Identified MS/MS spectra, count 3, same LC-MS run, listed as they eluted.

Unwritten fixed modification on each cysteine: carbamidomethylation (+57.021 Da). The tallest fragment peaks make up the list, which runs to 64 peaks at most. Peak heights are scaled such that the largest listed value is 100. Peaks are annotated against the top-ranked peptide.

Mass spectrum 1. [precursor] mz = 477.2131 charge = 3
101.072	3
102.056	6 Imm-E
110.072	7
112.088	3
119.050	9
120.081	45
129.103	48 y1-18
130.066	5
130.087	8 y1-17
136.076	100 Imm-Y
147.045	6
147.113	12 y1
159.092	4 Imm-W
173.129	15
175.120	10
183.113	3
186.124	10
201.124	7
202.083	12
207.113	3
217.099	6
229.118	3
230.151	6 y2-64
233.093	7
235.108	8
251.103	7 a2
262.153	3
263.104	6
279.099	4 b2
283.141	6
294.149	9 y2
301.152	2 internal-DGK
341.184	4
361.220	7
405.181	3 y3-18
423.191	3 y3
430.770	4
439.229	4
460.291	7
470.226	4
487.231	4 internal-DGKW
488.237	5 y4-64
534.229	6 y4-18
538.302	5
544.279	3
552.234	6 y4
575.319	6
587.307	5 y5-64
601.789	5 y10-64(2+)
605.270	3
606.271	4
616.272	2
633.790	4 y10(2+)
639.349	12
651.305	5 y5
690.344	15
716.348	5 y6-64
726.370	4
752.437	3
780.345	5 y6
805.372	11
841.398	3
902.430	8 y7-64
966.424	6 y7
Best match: YDGKWEVEEM(ox)K
Conf.: confident
Other possibilities: none close
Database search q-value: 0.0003
Protein's organism: Homo sapiens

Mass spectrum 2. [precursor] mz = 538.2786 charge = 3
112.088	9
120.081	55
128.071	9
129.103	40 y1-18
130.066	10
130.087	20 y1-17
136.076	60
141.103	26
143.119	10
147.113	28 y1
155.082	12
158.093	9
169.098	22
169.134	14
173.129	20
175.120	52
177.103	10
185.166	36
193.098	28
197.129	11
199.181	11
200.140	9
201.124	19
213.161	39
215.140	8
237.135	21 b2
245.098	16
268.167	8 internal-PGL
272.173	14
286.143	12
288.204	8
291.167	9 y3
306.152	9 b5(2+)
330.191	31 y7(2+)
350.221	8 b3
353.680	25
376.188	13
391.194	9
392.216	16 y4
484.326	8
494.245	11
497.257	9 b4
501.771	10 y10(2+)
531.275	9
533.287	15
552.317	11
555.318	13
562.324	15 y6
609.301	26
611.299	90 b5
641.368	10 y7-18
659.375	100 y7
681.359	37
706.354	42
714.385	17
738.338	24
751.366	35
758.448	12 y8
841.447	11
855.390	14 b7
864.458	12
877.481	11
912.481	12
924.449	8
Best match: VHLM(ox)NPM(ox)VPGLTGSK
Conf.: confident
Other possibilities: none close
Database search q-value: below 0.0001
Protein's organism: Homo sapiens

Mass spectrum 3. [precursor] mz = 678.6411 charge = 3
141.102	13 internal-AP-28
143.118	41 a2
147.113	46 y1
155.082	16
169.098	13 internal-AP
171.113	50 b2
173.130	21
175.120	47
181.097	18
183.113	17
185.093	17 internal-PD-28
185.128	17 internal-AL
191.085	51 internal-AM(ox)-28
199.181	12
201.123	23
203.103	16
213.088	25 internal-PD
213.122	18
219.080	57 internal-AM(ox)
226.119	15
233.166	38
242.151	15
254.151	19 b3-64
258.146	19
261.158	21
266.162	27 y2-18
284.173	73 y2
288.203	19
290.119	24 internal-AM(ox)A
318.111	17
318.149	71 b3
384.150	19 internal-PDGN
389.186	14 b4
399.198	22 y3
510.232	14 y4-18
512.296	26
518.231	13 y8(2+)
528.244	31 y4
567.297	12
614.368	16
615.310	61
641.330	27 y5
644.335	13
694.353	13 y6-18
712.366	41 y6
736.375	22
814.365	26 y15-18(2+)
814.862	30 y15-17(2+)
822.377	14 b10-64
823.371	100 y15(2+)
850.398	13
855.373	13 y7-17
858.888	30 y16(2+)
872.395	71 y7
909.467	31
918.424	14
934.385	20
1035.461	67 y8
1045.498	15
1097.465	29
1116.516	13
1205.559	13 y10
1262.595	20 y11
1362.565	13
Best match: VAM(ox)APDGNGGLYCALEDHK
Conf.: confident
Other possibilities: none close
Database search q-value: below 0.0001
Protein's organism: Homo sapiens

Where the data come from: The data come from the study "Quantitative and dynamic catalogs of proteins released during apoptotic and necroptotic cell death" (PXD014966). The sample was sourced from Homo sapiens. Urea denaturation and sonication, DTT reduction, iodoacetamide alkylation, LysC/trypsin overnight digestion, C18 StageTip cleanup; label-free LC-MS/MS on Orbitrap instruments. Conditions of this sample: time: 7 h; method: label-free. Enzyme: trypsin. Fragmentation mode: HCD.